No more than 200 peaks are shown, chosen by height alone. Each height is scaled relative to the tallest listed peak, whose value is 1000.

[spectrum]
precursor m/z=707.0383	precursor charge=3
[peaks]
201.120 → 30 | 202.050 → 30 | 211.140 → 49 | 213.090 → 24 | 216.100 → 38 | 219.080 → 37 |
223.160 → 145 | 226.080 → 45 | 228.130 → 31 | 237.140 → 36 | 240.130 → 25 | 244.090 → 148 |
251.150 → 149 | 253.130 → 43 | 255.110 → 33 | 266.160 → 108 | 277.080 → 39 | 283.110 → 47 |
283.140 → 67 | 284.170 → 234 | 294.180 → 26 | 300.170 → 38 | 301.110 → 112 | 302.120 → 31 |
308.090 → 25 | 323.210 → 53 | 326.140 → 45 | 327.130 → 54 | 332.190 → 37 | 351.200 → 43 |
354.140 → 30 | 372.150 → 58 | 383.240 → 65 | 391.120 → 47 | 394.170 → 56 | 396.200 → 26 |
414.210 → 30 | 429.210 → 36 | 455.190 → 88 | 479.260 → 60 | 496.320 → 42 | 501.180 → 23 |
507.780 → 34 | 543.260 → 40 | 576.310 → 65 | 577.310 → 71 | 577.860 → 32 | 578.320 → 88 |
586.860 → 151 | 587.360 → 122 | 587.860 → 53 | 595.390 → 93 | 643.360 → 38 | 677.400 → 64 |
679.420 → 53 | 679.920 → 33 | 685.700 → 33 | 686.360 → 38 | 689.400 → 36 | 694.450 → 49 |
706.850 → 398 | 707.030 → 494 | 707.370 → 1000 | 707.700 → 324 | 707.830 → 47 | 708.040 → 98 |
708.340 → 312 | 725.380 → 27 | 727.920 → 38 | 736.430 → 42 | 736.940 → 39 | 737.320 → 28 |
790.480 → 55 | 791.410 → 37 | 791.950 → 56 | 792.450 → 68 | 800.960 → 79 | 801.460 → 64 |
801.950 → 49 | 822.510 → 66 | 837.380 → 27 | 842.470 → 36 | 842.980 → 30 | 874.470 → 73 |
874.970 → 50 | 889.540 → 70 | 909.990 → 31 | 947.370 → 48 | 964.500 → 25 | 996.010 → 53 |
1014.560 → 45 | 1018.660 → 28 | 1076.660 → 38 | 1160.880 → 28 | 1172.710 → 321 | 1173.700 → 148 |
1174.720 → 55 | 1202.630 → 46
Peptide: GAGDAM[Oxidation]ENGKPGPVQVVLVHK (almost certain)
Mods: oxidation on M6 | Elemental formula: C91H151N27O29S | Calculated monoisotopic mass: 2118.0892 Da | Mass error: +1.8 ppm | Matched intensity: 56% | Backbone bonds with an ion: 14 of 20 | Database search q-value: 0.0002
Marked peaks: 244.090 = int AGD, 266.160 = y2-H2O, 284.170 = y2, 301.110 = b4, 351.200 = int PGPV, 354.140 = b5-H2O, 372.150 = b5, 383.240 = y3, 479.260 = int PGPVQ, 496.320 = y4, 501.180 = b6-H2O, 586.860 = y11++, 587.360 = y11++ 13C, 587.860 = y11++ 13C2, 595.390 = y5, 679.420 = y13++, 679.920 = y13++ 13C, 685.700 = precursor-CH4SO+++, 694.450 = y6, 707.030 = precursor+++, 707.370 = precursor+++ 13C, 707.700 = precursor+++ 13C2, 708.040 = precursor+++ 13C3, 727.920 = y14-NH3++, 736.430 = y14++, 791.950 = y15-H2O++, 792.450 = y15-NH3++, 800.960 = y15++, 801.460 = y15++ 13C, 822.510 = y7, 842.470 = y16-CH4SO++, 874.470 = y16++, 874.970 = y16++ 13C, 909.990 = y17++, 947.370 = b10, 996.010 = y19++, 1018.660 = y9, 1172.710 = y11

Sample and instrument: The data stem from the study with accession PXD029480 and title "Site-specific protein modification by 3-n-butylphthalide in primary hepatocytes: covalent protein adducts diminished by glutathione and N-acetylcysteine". Sample organism: Rattus norvegicus. The sample was digested using trypsin. The instrument in this experiment was Q Exactive HF-X.